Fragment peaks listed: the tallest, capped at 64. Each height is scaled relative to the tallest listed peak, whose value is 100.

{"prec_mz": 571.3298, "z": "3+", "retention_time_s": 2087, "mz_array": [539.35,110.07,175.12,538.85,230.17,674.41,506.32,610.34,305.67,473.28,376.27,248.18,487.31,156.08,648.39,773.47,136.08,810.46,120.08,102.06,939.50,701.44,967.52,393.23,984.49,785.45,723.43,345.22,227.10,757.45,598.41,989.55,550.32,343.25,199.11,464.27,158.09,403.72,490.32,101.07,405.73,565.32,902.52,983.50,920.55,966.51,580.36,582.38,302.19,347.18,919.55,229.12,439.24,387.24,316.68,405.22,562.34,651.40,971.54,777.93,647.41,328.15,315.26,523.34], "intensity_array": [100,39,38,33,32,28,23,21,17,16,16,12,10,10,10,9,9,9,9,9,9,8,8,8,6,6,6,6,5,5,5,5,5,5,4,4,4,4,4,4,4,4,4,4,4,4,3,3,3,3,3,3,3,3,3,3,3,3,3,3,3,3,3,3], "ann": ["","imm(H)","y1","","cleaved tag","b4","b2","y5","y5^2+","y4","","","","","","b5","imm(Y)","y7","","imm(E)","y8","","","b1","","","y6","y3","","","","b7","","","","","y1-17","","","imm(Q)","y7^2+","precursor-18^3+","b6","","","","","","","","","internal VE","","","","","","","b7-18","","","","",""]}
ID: (tmt)-YIPAVESLHQAVR
Confidence: 0.99
PTMs: a TMT 6/10/11-plex tag on the N-terminus | Formula: C75[13C]4H127N20[15N]O21 | Calculated monoisotopic mass: 1710.9620 Da | Precursor error: +3.3 ppm | Explained intensity: 48% | Backbone bonds with an ion: 10 of 12 | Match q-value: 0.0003 | Observed mass: 1710.968 Da | Residues the ladder does not order: P3-A4, A11-V12

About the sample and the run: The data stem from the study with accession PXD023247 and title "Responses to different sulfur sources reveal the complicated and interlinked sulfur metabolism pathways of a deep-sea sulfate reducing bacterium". The sample originates from Oceanidesulfovibrio marinus. Conditions of this sample: run type: fraction series; strain: CS1; material: cells. Protein digestion was performed with trypsin. Fragmentation: HCD; instrument: Q Exactive Plus.